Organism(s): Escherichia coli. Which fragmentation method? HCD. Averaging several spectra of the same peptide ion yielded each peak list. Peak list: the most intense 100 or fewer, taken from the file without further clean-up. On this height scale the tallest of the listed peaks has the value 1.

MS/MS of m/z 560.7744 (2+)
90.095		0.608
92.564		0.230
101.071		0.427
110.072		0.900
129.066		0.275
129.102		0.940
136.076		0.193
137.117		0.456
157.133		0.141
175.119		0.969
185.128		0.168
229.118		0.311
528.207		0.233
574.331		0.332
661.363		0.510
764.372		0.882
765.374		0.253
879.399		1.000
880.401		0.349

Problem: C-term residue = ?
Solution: Arginine, R.

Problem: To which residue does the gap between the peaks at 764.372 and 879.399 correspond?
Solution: Delta = 115.027; match: aspartate (D) (residue mass 115.027).

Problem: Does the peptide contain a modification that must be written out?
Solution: No, none.

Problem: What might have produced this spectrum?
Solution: GALDCSGVKDR (confident, 99%)

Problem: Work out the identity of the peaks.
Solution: y1+ at 175.119, y5+ at 574.331, y6+ at 661.363, y7+ at 764.372, y8+ at 879.399, b2+ at 129.066, a2+ at 101.071, int(AL-CO) at 157.133, int(AL) at 185.128, int(LD) at 229.118, y7+ iso1 at 765.374, y8+ iso1 at 880.401

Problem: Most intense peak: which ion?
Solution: The annotation at m/z 879.399 is y8+, which stands for the last 8 residues (DCSGVKDR), charge 1+.

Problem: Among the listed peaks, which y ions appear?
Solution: y1, y5, y6, y7 and y8.

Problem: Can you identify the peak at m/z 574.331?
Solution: mz=574.331; ion=y5+; description=the last 5 residues (GVKDR), charge 1+

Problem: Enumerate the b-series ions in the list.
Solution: b2.